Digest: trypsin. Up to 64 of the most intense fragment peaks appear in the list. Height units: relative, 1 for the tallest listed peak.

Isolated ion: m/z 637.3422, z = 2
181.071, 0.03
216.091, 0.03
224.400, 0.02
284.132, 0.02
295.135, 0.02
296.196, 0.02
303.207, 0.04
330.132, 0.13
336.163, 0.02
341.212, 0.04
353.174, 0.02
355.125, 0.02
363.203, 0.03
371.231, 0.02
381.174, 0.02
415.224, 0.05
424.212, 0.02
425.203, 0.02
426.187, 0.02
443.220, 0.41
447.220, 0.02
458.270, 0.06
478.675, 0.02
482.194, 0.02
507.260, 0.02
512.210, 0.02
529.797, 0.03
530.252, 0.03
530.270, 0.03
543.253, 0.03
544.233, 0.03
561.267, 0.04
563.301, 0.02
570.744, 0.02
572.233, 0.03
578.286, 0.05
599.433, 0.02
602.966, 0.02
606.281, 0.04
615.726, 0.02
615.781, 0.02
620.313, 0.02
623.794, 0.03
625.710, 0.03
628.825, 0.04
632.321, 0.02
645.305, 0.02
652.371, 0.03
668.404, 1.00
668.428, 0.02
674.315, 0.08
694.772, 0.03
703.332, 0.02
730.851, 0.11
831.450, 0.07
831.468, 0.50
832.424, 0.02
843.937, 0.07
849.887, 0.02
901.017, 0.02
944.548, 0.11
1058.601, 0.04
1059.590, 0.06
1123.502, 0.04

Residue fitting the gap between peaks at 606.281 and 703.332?
The spacing of 97.051 matches proline (P), whose residue mass is 97.053.

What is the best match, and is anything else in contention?
NTNIYPLSPVR
Est. probability: 99%
Competing matches: none found

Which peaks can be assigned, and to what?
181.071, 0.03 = none
216.091, 0.03 = none
224.400, 0.02 = none
284.132, 0.02 = none
295.135, 0.02 = none
296.196, 0.02 = none
303.207, 0.04 = none
330.132, 0.13 = b3
336.163, 0.02 = none
341.212, 0.04 = none
353.174, 0.02 = none
355.125, 0.02 = none
363.203, 0.03 = none
371.231, 0.02 = y3
381.174, 0.02 = none
415.224, 0.05 = a4
424.212, 0.02 = none
425.203, 0.02 = b4-H2O
426.187, 0.02 = b4-NH3
443.220, 0.41 = b4
447.220, 0.02 = none
458.270, 0.06 = y4
478.675, 0.02 = none
482.194, 0.02 = none
507.260, 0.02 = none
512.210, 0.02 = none
529.797, 0.03 = y9++
530.252, 0.03 = none
530.270, 0.03 = none
543.253, 0.03 = none
544.233, 0.03 = none
561.267, 0.04 = none
563.301, 0.02 = none
570.744, 0.02 = none
572.233, 0.03 = none
578.286, 0.05 = a5
599.433, 0.02 = none
602.966, 0.02 = none
606.281, 0.04 = b5
615.726, 0.02 = none
615.781, 0.02 = none
620.313, 0.02 = none
623.794, 0.03 = none
625.710, 0.03 = none
628.825, 0.04 = precursor-NH3++
632.321, 0.02 = none
645.305, 0.02 = none
652.371, 0.03 = none
668.404, 1.00 = y6
668.428, 0.02 = none
674.315, 0.08 = none
694.772, 0.03 = none
703.332, 0.02 = b6
730.851, 0.11 = none
831.450, 0.07 = none
831.468, 0.50 = y7
832.424, 0.02 = none
843.937, 0.07 = none
849.887, 0.02 = none
901.017, 0.02 = none
944.548, 0.11 = y8
1058.601, 0.04 = y9
1059.590, 0.06 = none
1123.502, 0.04 = none

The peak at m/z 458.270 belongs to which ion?
The signal at m/z 458.270 is annotated y4: the last 4 residues (SPVR), charge 1+.